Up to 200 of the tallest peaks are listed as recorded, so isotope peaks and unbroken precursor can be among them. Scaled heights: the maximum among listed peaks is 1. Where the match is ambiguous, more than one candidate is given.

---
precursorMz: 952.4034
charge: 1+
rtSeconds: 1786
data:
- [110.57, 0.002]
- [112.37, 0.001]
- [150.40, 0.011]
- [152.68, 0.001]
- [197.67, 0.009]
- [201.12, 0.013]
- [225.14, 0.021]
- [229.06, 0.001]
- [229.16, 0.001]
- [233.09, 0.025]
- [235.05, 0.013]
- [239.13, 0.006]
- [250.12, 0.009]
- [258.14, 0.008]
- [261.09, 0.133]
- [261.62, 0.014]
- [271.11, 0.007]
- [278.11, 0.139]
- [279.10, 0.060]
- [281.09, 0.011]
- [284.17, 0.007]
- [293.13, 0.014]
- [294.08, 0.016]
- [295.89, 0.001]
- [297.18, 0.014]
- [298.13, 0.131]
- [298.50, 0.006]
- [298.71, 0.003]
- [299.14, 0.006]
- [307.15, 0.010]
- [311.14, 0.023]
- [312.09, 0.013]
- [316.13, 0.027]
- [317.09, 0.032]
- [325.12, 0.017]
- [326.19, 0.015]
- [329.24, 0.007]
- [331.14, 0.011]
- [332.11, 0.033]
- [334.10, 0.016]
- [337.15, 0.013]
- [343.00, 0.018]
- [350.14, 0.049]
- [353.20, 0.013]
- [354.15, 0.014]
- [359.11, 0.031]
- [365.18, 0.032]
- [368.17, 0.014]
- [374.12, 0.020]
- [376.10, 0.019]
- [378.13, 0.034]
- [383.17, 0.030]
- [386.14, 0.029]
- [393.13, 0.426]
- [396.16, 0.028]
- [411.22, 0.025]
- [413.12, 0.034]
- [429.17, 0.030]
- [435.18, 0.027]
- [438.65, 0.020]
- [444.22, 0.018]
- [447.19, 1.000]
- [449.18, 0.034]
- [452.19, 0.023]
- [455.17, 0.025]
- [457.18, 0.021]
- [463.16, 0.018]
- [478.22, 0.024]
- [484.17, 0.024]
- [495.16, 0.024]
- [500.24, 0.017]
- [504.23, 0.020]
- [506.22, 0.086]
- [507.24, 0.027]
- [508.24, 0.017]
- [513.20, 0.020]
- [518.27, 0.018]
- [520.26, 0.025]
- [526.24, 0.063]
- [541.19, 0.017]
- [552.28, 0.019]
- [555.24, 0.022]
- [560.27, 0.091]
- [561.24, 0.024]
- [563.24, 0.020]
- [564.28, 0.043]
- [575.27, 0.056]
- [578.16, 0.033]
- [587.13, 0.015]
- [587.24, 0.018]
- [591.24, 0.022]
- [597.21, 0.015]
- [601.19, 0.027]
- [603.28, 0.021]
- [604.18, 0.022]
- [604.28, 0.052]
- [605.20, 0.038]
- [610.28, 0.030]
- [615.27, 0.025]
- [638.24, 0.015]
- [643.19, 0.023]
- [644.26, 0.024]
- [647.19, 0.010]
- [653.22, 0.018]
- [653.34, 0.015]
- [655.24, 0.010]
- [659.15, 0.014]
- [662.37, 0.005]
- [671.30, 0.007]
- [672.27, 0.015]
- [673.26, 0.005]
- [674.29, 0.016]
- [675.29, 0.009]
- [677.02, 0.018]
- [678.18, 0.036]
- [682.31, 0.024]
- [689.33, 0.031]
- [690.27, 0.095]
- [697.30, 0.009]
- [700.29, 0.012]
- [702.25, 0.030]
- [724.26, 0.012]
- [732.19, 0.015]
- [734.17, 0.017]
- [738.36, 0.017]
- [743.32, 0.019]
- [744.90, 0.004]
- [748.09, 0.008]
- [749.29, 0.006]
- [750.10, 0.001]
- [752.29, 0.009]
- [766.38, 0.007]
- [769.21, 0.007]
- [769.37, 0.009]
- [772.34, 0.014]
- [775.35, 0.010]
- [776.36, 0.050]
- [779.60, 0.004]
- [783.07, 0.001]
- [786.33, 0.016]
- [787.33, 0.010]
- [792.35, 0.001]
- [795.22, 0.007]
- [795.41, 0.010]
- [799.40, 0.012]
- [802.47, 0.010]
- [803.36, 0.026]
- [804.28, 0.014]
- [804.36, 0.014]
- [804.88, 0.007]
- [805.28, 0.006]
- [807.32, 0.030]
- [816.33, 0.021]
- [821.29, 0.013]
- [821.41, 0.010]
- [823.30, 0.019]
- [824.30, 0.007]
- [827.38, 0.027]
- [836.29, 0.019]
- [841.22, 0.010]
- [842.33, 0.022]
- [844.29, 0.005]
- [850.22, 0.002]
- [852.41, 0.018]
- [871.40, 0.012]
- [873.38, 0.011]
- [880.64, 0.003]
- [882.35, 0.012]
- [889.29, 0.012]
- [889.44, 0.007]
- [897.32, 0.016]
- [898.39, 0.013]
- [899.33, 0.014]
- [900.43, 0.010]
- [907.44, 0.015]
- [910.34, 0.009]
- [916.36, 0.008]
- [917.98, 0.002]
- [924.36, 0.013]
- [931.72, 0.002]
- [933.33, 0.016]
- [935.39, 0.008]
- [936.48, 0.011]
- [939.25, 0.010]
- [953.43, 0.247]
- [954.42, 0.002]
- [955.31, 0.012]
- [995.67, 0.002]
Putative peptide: NYDIPAEM
Confidence: 99%
Modifications: none | Elemental formula: C41H61N9O15S | Calculated monoisotopic mass: 951.4008 Da | Mass error: -4.9 ppm | Share of listed intensity explained: 45% | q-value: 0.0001 | Protein: Chloride intracellular channel protein 5 (CLIC5, Q9NZA1) | Organism: Homo sapiens | Observed mass: 951.396 Da
Peak assignments: 250.12 a2, 261.09 y2-H2O, 278.11 b2, 279.10 y2, 298.13 internal-PAE, 350.14 y3, 393.13 b3, 411.22 internal-IPAE, 429.17 y4-H2O, 447.19 y4, 478.22 a4, 506.22 b4, 560.27 y5, 575.27 a5, 603.28 b5, 674.29 b6, 675.29 b6 isotope, 775.35 a7, 786.33 b7-NH3, 787.33 b7-NH3 isotope, 803.36 b7, 804.36 b7 isotope, 935.39 p-NH3

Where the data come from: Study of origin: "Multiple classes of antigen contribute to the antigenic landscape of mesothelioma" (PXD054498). The analysed material came from Homo sapiens. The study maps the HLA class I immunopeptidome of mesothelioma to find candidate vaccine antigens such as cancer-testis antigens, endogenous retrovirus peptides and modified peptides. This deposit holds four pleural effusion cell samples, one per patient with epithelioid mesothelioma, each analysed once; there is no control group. Experimental condition: material: pleural effusion cells; clinical group: epithelioid malignant pleural mesothelioma; extract: HLA class I peptides (W6/32 immunoprecipitation). Take into account that no protease digestion was applied to these peptides. These spectra were measured on Bruker Daltonics timsTOF series.